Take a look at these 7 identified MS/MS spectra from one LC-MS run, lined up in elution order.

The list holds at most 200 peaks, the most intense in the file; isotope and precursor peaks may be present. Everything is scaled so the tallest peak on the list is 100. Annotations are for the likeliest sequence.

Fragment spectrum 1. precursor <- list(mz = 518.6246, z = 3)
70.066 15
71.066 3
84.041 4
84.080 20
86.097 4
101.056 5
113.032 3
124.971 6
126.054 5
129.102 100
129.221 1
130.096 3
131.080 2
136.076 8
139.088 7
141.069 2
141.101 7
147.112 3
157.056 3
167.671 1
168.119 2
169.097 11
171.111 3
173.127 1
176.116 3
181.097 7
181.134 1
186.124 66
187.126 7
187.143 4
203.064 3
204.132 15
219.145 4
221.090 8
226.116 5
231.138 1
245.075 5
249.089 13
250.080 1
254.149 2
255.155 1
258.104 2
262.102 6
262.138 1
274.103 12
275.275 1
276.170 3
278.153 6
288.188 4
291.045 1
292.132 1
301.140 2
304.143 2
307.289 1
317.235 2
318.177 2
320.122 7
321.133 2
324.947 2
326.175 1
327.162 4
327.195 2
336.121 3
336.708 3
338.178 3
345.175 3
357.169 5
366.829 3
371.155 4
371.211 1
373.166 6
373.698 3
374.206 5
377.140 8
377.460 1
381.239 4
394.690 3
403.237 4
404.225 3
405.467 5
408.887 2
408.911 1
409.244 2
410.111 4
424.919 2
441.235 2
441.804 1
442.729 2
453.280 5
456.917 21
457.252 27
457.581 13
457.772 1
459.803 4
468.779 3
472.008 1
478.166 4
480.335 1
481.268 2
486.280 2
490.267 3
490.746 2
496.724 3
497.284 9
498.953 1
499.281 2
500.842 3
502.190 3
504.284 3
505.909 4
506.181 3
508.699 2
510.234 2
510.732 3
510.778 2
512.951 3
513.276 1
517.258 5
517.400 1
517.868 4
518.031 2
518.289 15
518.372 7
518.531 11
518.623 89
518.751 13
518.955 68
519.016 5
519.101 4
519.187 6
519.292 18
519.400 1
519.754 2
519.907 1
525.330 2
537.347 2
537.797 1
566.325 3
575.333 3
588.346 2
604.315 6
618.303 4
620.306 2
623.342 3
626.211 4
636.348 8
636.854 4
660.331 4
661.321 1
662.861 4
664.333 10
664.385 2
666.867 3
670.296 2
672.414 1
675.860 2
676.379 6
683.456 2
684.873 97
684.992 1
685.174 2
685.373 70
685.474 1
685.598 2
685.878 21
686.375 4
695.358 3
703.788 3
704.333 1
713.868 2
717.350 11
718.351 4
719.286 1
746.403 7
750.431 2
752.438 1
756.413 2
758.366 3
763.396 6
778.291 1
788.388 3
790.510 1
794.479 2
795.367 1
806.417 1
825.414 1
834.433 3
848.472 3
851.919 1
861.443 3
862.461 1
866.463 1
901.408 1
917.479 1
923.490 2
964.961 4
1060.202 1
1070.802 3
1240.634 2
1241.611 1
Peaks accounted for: 147.112 -> y1 +K, 204.132 -> y2 +G, 618.303 -> y6, 746.403 -> y7 +K, 373.698 -> y7^2+, 861.443 -> y8 +D, 636.348 -> y12^2+, 684.873 -> y13^2+ +P, 456.917 -> y13^3+, 186.124 -> b2 +GK, 481.268 -> b5 +PPT, 468.779 -> b9^2+, 675.860 -> b13^2+, 129.102 -> y1-H2O, 301.140 -> y6-NH3^2+, 169.097 -> b2-NH3, 666.867 -> b13-H2O^2+, 695.358 -> b14-H2O^2+, 453.280 -> a5, 512.951 -> p-NH3^3+, 518.623 -> p^3+, 409.244 -> int PPTI, 623.342 -> int PPTIVD, 70.066 -> imm. P, 84.080 -> imm. K-NH3, 86.097 -> imm. L/I, 187.126 -> b2 iso1, 457.252 -> y13^3+ iso1, 518.955 -> p^3+ iso1, 636.854 -> y12^2+ iso1, 685.373 -> y13^2+ iso1, 685.878 -> y13^2+ iso2, 686.375 -> y13^2+ iso3
Possible peptides:
#1 GKPPTIVDKDEGLGK (98%)

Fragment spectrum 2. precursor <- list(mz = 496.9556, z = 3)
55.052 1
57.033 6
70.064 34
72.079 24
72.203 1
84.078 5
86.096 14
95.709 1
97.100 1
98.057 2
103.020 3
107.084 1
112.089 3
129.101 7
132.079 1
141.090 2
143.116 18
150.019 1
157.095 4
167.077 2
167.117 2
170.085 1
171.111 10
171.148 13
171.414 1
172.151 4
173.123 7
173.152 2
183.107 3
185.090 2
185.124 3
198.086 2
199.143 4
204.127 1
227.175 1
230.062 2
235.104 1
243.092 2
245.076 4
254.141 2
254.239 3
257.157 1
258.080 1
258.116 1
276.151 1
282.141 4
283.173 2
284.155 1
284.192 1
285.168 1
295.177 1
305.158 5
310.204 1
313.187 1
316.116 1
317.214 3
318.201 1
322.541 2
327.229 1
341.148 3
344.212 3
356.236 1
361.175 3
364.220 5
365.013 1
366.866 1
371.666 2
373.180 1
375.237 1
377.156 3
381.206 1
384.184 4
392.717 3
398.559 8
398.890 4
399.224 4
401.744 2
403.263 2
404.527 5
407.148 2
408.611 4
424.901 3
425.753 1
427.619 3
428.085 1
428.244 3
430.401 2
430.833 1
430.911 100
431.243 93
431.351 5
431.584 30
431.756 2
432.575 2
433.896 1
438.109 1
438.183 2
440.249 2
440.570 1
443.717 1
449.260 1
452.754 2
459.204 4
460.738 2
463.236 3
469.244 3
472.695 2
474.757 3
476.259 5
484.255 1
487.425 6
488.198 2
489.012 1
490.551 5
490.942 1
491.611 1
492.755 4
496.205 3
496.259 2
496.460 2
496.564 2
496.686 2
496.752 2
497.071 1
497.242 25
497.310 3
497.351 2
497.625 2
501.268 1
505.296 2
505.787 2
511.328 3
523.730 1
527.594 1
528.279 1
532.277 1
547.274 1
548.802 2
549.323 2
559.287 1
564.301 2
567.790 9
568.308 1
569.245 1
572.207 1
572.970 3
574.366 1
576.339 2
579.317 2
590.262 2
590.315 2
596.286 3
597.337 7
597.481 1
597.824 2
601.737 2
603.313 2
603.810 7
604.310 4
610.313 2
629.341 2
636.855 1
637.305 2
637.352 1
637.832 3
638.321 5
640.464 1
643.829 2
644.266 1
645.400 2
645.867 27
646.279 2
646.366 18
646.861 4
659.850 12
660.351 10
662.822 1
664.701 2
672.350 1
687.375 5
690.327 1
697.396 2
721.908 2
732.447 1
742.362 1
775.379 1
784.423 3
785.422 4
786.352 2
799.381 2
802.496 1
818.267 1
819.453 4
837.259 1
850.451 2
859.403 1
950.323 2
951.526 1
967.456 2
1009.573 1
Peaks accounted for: 375.237 -> y3 +SLR, 590.315 -> y5 +TN, 687.375 -> y6 +P, 784.423 -> y7 +P, 392.717 -> y7^2+, 1009.573 -> y9 +PK, 505.296 -> y9^2+, 548.802 -> y10^2+ +S, 597.337 -> y11^2+ +P, 398.559 -> y11^3+, 645.867 -> y12^2+ +P, 430.911 -> y12^3+, 199.143 -> b2 +VV, 401.744 -> b8^2+, 636.855 -> y12-H2O^2+, 637.352 -> y12-NH3^2+, 344.212 -> b7-H2O^2+, 171.148 -> a2, 490.942 -> p-H2O^3+, 295.177 -> int SPK-H2O, 313.187 -> int SPK, 610.313 -> int PPTNSL, 70.064 -> imm. P, 72.079 -> imm. V, 86.096 -> imm. L/I, 172.151 -> a2 iso1, 398.890 -> y11^3+ iso1, 399.224 -> y11^3+ iso2, 431.243 -> y12^3+ iso1, 646.366 -> y12^2+ iso1, 646.861 -> y12^2+ iso2
Possible peptides:
#1 VVPPSPKPPTNSLR (99%)

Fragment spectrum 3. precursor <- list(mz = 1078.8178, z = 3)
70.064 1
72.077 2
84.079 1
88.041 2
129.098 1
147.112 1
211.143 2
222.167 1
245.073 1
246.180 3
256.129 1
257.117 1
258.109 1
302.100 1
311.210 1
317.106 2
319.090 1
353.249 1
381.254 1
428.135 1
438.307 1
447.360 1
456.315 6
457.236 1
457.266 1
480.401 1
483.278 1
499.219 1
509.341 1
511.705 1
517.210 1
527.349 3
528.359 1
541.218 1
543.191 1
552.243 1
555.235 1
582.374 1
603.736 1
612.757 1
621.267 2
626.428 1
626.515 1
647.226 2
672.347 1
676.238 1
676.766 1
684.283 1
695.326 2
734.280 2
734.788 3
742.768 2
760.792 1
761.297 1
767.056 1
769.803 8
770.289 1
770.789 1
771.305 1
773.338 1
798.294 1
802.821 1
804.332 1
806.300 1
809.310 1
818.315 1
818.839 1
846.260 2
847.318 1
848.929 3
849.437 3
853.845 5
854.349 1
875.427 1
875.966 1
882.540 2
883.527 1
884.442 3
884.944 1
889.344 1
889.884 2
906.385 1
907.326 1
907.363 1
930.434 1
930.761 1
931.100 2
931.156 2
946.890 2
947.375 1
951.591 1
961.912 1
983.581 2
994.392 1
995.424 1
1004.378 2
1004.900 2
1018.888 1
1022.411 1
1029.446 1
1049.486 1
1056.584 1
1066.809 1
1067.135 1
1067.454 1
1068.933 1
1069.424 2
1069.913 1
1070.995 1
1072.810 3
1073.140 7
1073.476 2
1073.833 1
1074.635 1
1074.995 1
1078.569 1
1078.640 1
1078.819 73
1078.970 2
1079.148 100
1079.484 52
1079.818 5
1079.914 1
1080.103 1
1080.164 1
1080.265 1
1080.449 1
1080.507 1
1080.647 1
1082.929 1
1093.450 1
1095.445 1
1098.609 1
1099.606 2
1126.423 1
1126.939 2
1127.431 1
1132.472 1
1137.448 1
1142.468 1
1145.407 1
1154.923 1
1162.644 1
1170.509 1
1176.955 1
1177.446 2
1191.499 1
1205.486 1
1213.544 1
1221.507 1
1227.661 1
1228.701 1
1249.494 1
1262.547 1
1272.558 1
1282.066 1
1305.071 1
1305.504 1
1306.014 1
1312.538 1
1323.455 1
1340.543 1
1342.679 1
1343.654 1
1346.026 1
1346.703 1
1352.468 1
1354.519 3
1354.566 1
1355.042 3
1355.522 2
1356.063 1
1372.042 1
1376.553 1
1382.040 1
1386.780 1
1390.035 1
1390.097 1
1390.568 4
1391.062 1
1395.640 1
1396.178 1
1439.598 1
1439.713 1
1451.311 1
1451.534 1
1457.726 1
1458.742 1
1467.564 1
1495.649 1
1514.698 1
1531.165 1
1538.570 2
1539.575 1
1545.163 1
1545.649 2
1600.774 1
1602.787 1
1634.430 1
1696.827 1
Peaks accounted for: 147.112 -> y1 +K, 246.180 -> y2 +V, 456.315 -> y4 +PI, 527.349 -> y5 +A, 626.428 -> y6 +V, 882.540 -> y9 +GAQ, 983.581 -> y10 +T, 1098.609 -> y11 +D, 1227.661 -> y12 +E, 1342.679 -> y13 +D, 1457.726 -> y14 +D, 1696.827 -> y17 +PAA, 848.929 -> y17^2+, 884.442 -> y18^2+ +A, 1070.995 -> y21^2+ +EED, 1213.544 -> y23^2+ +RE, 809.310 -> b7, 676.766 -> b11^2+, 1467.564 -> b12 +D, 734.280 -> b12^2+, 1538.570 -> b13 +A, 769.803 -> b13^2+, 818.315 -> b14^2+ +P, 853.845 -> b15^2+ +A, 946.890 -> b17^2+ +AD, 1004.378 -> b18^2+ +D, 1126.423 -> b20^2+ +ED, 1176.955 -> b21^2+ +T, 1354.566 -> b25^2+, 1390.035 -> b26^2+ +A, 438.307 -> y4-H2O, 1439.713 -> y14-H2O, 875.427 -> y18-H2O^2+, 428.135 -> b4-H2O, 947.375 -> b8-H2O, 1205.486 -> b10-H2O, 603.736 -> b10-NH3^2+, 760.792 -> b13-H2O^2+, 1346.026 -> b25-NH3^2+, 1072.810 -> p-H2O^3+, 1073.140 -> p-NH3^3+, 211.143 -> int PI, 258.109 -> int AAD, 302.100 -> int ADD, 317.106 -> int SND, 70.064 -> imm. P, 734.788 -> b12^2+ iso1, 761.297 -> b13-H2O^2+ iso1, 849.437 -> y17^2+ iso1, 854.349 -> b15^2+ iso1, 884.944 -> y18^2+ iso1, 1073.476 -> p-NH3^3+ iso1, 1539.575 -> b13 iso1
Possible peptides:
#1 [Acetyl]-SSNDPEHREEEDAPAADDEDTGAQVAPIVK (90%)

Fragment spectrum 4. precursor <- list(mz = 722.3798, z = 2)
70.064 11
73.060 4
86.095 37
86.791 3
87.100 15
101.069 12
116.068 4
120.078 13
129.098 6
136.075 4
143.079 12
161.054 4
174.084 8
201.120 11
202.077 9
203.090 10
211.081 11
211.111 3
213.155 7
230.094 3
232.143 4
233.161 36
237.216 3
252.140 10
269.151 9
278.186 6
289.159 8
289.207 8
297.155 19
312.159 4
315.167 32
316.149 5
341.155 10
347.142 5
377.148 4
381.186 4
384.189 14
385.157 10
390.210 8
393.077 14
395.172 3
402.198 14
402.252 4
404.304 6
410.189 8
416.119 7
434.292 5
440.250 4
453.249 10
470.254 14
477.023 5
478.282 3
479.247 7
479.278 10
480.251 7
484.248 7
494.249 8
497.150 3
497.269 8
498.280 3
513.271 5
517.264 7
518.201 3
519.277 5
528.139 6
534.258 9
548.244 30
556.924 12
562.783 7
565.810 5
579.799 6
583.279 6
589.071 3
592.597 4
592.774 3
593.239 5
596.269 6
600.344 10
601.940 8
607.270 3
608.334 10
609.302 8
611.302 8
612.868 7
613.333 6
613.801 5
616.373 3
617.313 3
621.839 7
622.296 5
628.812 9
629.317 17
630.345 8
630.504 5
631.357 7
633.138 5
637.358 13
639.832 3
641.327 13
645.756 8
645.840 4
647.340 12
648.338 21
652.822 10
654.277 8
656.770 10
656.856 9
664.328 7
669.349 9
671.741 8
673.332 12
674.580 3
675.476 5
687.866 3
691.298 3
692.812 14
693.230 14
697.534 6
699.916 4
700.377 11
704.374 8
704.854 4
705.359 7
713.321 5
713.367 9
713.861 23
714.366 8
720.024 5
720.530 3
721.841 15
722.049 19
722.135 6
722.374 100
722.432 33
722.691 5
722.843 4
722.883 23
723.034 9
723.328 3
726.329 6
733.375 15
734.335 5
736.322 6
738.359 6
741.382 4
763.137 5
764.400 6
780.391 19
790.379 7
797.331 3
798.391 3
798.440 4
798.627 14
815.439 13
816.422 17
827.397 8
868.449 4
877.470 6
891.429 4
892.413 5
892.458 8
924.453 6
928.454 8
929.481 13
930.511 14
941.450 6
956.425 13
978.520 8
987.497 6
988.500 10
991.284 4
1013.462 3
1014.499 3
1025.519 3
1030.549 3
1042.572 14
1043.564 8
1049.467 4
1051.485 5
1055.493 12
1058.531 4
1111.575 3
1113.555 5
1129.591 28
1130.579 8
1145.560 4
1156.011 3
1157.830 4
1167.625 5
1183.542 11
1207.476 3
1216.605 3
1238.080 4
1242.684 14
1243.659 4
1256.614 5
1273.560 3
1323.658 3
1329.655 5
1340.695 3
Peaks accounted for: 232.143 -> y2 +GR, 289.159 -> y3 +G, 402.252 -> y4 +I, 517.264 -> y5 +D, 630.345 -> y6 +L, 815.439 -> y8 +GQ, 929.481 -> y9 +N, 1042.572 -> y10 +L, 1129.591 -> y11 +S, 1242.684 -> y12 +L, 621.839 -> y12^2+, 315.167 -> b3 +NSL, 402.198 -> b4 +S, 629.317 -> b6 +LN, 613.333 -> y6-NH3, 741.382 -> y7-NH3, 1025.519 -> y10-NH3, 513.271 -> y10-NH3^2+, 1111.575 -> y11-H2O, 656.856 -> y13-NH3^2+, 297.155 -> b3-H2O, 384.189 -> b4-H2O, 497.269 -> b5-H2O, 611.302 -> b6-H2O, 174.084 -> a2, 713.367 -> p-H2O^2+, 713.861 -> p-NH3^2+, 86.095 -> imm. L/I, 101.069 -> imm. Q, 714.366 -> p-NH3^2+ iso1
Possible peptides:
#1 NSLSLNGQLDIGGR (99%)

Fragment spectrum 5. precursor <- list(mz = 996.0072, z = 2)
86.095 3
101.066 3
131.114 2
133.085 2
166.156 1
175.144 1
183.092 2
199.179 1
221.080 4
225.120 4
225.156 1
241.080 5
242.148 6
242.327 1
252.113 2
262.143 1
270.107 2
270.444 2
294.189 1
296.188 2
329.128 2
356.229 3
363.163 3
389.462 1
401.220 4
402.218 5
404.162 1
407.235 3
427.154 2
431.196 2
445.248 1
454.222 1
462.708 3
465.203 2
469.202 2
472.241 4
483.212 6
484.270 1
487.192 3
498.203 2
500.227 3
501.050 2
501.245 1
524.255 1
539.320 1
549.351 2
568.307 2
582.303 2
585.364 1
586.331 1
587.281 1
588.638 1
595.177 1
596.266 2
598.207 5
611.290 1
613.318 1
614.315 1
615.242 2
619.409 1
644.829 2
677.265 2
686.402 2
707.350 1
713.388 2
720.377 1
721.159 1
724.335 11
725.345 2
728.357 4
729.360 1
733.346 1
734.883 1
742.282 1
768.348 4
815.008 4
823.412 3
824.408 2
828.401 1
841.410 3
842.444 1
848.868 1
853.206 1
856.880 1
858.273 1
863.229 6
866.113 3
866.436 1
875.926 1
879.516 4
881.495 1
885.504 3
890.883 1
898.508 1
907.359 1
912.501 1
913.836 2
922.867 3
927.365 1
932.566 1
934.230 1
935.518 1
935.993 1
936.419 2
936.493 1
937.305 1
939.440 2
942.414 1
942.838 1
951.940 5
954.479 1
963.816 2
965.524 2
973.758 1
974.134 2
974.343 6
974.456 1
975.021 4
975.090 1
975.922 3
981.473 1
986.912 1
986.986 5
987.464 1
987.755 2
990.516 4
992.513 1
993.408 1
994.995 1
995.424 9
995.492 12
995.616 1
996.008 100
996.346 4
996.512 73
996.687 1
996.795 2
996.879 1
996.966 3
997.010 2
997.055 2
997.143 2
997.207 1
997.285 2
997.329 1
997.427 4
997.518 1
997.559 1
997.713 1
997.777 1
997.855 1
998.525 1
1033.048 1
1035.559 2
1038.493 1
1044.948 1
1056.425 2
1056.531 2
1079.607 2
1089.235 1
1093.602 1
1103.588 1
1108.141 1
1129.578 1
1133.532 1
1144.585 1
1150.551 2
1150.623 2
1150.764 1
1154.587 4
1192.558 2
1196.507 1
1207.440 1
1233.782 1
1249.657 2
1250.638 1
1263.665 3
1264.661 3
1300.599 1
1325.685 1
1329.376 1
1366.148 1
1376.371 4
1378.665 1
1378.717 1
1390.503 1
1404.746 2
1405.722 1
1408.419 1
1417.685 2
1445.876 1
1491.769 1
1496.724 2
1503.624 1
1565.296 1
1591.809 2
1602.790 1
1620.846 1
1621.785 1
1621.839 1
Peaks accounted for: 401.220 -> y3 +PER, 587.281 -> y5 +GE, 724.335 -> y6 +H, 823.412 -> y7 +V, 936.493 -> y8 +L, 1035.559 -> y9 +V, 1263.665 -> y11 +ID, 1378.717 -> y12 +D, 1491.769 -> y13 +L, 1620.846 -> y14 +E, 242.148 -> b2 +LQ, 500.227 -> b4 +EE, 613.318 -> b5 +L, 728.357 -> b6 +D, 1404.746 -> b12, 1602.790 -> y14-H2O, 866.436 -> y15-H2O^2+, 225.120 -> b2-NH3, 483.212 -> b4-NH3, 939.440 -> b8-NH3, 1038.493 -> b9-NH3, 1150.623 -> b10-H2O, 1249.657 -> b11-H2O, 1250.638 -> b11-NH3, 472.241 -> a4, 986.986 -> p-H2O^2+, 996.008 -> p^2+, 86.095 -> imm. L/I, 725.345 -> y6 iso1, 729.360 -> b6 iso1, 824.408 -> y7 iso1, 996.512 -> p^2+ iso1, 1264.661 -> y11 iso1, 1621.839 -> y14 iso1
Possible peptides:
#1 LQEELDIDVLVHGEPER (99%)

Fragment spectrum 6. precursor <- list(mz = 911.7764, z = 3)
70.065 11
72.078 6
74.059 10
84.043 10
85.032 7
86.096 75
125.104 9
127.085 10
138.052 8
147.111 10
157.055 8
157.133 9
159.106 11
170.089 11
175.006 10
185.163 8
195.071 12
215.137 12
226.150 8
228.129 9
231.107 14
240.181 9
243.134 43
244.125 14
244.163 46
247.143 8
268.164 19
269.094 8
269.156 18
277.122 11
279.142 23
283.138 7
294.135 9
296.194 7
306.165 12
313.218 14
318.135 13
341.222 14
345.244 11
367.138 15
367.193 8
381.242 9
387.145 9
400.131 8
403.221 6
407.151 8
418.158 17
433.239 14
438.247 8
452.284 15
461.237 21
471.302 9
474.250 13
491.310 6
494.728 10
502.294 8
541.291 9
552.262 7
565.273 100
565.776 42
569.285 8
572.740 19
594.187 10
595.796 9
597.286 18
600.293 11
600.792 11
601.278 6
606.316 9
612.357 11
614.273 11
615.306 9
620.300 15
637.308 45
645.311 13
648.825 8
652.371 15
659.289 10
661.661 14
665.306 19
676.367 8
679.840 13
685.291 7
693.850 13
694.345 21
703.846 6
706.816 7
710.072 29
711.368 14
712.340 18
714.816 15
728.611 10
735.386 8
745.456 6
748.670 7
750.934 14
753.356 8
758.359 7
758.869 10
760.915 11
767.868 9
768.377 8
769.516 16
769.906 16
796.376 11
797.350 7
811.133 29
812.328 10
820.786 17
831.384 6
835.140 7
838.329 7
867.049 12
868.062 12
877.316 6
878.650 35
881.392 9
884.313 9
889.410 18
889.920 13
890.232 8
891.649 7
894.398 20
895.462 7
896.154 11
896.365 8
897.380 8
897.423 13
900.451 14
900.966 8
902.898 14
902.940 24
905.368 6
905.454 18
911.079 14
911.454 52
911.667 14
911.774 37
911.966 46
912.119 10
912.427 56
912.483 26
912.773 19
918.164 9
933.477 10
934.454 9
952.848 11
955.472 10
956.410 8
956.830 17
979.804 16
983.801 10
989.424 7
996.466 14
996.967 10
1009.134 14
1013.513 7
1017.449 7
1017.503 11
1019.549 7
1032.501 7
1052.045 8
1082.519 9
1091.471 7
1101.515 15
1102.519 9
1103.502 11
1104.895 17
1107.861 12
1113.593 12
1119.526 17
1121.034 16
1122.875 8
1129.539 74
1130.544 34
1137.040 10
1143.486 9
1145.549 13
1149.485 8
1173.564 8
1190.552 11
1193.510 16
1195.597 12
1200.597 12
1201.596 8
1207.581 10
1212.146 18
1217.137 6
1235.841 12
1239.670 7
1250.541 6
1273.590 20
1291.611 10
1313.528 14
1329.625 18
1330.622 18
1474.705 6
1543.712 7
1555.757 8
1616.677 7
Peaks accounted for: 306.165 -> y2 +MR, 620.300 -> y4 +WQ, 1032.501 -> y8, 1129.539 -> y9 +P, 565.273 -> y9^2+, 1200.597 -> y10 +A, 1329.625 -> y11 +E, 665.306 -> y11^2+, 1137.040 -> y20^2+, 247.143 -> b2 +VF, 461.237 -> b4 +DV, 1119.526 -> b10, 1190.552 -> b11 +A, 1291.611 -> b12 +T, 831.384 -> y6-NH3, 659.289 -> b6-H2O, 989.424 -> b9-NH3, 1101.515 -> b10-H2O, 1273.590 -> b12-H2O, 433.239 -> a4, 911.774 -> p^3+, 70.065 -> imm. P, 72.078 -> imm. V, 74.059 -> imm. T, 84.043 -> imm. E-H2O, 86.096 -> imm. L/I, 565.776 -> y9^2+ iso1, 1102.519 -> b10-H2O iso1, 1130.544 -> y9 iso1, 1201.596 -> y10 iso1, 1330.622 -> y11 iso1
Possible peptides:
#1 VFDVDTNNTIATLEAPPSEVWQMR (90%)

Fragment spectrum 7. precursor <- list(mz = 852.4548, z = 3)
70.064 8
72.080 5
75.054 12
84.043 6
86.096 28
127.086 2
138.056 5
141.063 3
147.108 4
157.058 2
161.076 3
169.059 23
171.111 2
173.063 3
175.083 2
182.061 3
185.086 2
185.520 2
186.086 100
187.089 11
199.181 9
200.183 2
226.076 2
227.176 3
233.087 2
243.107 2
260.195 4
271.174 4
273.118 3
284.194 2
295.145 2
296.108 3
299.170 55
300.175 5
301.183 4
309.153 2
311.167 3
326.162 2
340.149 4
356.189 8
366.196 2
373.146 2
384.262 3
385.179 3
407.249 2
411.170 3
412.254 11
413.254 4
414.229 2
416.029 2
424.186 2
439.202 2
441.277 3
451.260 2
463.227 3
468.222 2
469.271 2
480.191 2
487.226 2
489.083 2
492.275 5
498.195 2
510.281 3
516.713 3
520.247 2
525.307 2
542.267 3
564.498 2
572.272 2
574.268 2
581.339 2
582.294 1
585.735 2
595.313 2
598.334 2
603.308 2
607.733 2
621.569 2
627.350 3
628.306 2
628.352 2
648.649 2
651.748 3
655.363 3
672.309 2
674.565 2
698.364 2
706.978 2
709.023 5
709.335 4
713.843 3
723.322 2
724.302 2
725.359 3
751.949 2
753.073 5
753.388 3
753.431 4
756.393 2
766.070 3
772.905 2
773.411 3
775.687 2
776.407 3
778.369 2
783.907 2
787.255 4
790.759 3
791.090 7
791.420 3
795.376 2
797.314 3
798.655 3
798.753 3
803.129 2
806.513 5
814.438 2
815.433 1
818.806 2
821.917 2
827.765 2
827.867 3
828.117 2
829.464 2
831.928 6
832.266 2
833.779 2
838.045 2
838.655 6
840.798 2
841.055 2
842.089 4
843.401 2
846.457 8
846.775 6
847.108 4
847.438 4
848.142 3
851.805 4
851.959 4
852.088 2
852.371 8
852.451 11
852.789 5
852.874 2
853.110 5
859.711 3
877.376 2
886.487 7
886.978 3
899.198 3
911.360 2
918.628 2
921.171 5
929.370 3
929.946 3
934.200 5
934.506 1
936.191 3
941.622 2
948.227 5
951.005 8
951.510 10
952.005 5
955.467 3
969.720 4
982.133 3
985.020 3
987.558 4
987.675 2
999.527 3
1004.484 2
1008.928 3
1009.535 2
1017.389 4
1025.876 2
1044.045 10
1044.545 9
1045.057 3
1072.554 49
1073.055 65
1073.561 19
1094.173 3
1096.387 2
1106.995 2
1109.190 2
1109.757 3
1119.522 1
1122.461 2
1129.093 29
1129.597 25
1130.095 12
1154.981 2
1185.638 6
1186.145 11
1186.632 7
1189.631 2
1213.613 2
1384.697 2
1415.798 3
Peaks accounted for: 260.195 -> y2 +LK, 492.275 -> y4 +TM, 311.167 -> y5^2+ +E, 987.558 -> y8 +RPL, 1189.631 -> y10 +SD, 595.313 -> y10^2+, 1415.798 -> y12 +LI, 829.464 -> y14^2+ +IE, 886.487 -> y15^2+ +N, 951.005 -> y16^2+ +E, 1044.045 -> y17^2+ +W, 1072.554 -> y18^2+ +G, 1129.093 -> y19^2+ +I, 1185.638 -> y20^2+ +I, 790.759 -> y20^3+, 186.086 -> b2 +GQ, 299.170 -> b3 +I, 412.254 -> b4 +I, 469.271 -> b5 +G, 655.363 -> b6 +W, 603.308 -> y5-H2O, 814.438 -> y7-NH3, 169.059 -> b2-NH3, 451.260 -> b5-H2O, 271.174 -> a3, 384.262 -> a4, 846.457 -> p-H2O^3+, 846.775 -> p-NH3^3+, 852.451 -> p^3+, 171.111 -> int IG, 199.181 -> int II-CO, 227.176 -> int II, 284.194 -> int IIG, 572.272 -> int PLETM, 70.064 -> imm. P, 84.043 -> imm. E-H2O, 86.096 -> imm. L/I, 187.089 -> b2 iso1, 200.183 -> int II-CO iso1, 300.175 -> b3 iso1, 413.254 -> b4 iso1, 791.090 -> y20^3+ iso1, 791.420 -> y20^3+ iso2, 847.108 -> p-NH3^3+ iso1, 847.438 -> p-NH3^3+ iso2, 852.789 -> p^3+ iso1, 951.510 -> y16^2+ iso1, 952.005 -> y16^2+ iso2, 1044.545 -> y17^2+ iso1, 1073.055 -> y18^2+ iso1, 1073.561 -> y18^2+ iso2, 1129.597 -> y19^2+ iso1, 1130.095 -> y19^2+ iso2, 1186.145 -> y20^2+ iso1
Possible peptides:
#1 GQIIGWENIELISDRPLETMLK (99%)

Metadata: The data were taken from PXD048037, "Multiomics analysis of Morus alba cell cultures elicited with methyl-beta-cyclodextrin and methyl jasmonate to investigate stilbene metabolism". Organism: Morus alba. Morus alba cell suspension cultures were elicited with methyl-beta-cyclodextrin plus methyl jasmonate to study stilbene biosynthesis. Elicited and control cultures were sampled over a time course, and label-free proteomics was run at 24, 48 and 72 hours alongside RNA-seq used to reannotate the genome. Experimental condition: material: suspension culture cells; extract: total protein, phenol extraction, tryptic digest. Cleavage enzyme: trypsin. Mass spectrometer 6550 iFunnel Q-TOF LC/MS, fragmentation CID.